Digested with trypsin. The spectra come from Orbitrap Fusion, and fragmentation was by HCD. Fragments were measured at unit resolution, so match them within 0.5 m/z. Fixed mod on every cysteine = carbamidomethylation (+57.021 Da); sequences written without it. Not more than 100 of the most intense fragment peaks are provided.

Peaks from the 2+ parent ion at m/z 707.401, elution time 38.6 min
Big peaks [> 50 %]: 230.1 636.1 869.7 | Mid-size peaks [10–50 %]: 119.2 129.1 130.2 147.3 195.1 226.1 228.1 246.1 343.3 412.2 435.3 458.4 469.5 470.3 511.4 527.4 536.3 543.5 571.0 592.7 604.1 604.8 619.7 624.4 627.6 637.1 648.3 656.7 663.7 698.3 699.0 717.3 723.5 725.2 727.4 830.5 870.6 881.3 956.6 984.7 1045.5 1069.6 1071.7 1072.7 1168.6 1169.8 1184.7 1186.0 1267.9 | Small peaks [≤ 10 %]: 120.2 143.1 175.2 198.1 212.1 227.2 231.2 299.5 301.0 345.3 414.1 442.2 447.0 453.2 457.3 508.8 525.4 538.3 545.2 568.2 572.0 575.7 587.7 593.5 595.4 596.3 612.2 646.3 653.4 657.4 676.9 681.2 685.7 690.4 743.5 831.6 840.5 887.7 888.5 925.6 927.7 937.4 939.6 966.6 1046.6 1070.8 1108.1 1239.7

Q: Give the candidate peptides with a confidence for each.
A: TQLSDPKADLVVK
Confidence: near certain, 99%

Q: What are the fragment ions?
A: {"129.1": "y1-18", "212.1": "b2-18", "230.1": "b2", "246.1": "y2", "343.3": "b3", "345.3": "y3", "412.2": "b4-18", "458.4": "y4", "545.2": "b5", "592.7": "y11^2+", "624.4": "b6-18", "869.7": "y8", "870.6": "y8 M+1", "939.6": "b9-17", "956.6": "b9", "966.6": "y9-18", "984.7": "y9", "1069.6": "b10", "1071.7": "y10", "1072.7": "y10 M+1", "1168.6": "b11", "1169.8": "b11 M+1", "1184.7": "y11", "1239.7": "a12", "1267.9": "b12"}

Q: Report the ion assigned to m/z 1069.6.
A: The signal at m/z 1069.6 corresponds to b10, namely the first 10 residues (TQLSDPKADL), charge 1+.

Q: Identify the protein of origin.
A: Cytochrome c oxidase subunit 2 (Mchl_3587, B7KVJ9), residues 124 to 136.